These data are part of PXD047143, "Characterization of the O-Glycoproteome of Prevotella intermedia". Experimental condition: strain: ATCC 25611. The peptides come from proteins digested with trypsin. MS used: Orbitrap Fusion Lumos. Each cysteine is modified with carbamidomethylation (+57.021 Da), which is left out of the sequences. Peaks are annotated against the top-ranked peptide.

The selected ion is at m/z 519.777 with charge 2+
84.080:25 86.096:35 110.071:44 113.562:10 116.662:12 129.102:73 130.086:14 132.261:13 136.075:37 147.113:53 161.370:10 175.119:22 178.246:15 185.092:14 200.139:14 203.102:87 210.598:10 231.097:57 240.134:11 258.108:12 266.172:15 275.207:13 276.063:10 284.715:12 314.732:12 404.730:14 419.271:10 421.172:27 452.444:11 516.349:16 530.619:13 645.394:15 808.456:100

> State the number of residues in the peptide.
The peptide has 8 residues.

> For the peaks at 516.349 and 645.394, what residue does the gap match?
Taking the difference yields 129.045, in agreement with glutamate (E), residue mass 129.043.

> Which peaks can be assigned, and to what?
84.080 -> immonium K-NH3 | 86.096 -> immonium L/I | 129.102 -> y1-H2O+ | 130.086 -> y1-NH3+ | 136.075 -> immonium Y | 147.113 -> y1+ | 203.102 -> a2+ | 231.097 -> b2+ | 258.108 -> internal EQ | 275.207 -> y2+ | 404.730 -> y6++ | 421.172 -> internal YEQ | 516.349 -> y4+ | 645.394 -> y5+ | 808.456 -> y6+

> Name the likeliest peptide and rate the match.
1. TEYEQIKK | 99%

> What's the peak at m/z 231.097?
m/z 231.097 = b2+; the first 2 residues (TE), charge 1+.

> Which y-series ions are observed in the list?
y1, y2, y4, y5 and y6.

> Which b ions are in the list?
b2.

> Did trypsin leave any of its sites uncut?
1 skipped, after K7.